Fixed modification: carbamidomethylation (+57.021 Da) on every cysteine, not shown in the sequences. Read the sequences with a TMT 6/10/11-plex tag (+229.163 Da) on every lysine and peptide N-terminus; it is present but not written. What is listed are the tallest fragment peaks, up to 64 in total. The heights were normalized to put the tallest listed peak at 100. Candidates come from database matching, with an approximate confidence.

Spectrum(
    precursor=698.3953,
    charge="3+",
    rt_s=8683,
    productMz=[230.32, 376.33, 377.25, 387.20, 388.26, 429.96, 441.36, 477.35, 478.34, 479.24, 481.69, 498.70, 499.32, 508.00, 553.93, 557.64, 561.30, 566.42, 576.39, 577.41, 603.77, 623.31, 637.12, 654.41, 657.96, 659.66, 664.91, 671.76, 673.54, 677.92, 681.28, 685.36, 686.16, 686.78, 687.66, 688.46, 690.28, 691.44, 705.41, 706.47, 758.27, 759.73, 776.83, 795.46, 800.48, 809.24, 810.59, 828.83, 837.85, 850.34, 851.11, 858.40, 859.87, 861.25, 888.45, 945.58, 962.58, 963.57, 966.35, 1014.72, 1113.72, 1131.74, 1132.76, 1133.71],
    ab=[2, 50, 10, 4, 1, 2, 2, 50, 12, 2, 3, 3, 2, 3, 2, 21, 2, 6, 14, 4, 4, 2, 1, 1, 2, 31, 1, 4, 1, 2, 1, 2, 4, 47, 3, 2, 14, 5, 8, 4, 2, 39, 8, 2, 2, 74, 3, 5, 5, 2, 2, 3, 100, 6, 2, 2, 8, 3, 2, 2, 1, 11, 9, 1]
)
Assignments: y1 +K 376.33, y2 +T 477.35, y3 +V 576.39, y4 +E 705.41, y6 +WA 962.58, b3 +AFL 561.30, b4 +E 690.28, b6 +PA 858.40, b7 +S 945.58, b9 +SV 1131.74, b10²⁺ +W 659.66, b12²⁺ +AE 759.73, b13²⁺ +V 809.24, b14²⁺ +T 859.87, b8-H2O²⁺ 508.00, b9-H2O²⁺ 557.64, y1+i 377.25, y2+i 478.34, y3+i 577.41, b4+i 691.44, y4+i 706.47, y6+i 963.57, b9+i 1132.76
Call: AFLEPASSVWAEVTK [0.99]
PTMs: only the fixed ones
Chemical formula: C92[13C]8H155N19[15N]2O27
Precursor error: +1.4 ppm
Share of listed intensity explained: 76%
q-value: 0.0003
Protein: Nuak2 protein (PAPYR_6908, A0ABQ8UFK6)
Residues: 218-232
Organism: Paratrimastix pyriformis
Observed mass: 2092.164 Da

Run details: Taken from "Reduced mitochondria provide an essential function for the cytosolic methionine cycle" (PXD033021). Species: Paratrimastix pyriformis. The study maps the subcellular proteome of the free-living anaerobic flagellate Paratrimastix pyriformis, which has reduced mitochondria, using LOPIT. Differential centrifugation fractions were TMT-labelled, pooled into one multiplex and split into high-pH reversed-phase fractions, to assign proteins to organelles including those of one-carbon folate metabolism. Recorded for this sample: material: cells; tmt channels: differential centrifugation subcellular fractions (LOPIT). Digested with trypsin. Tandem mass spectra were obtained on Orbitrap Fusion by means of CID fragmentation. Fragment tolerance: 0.5 m/z.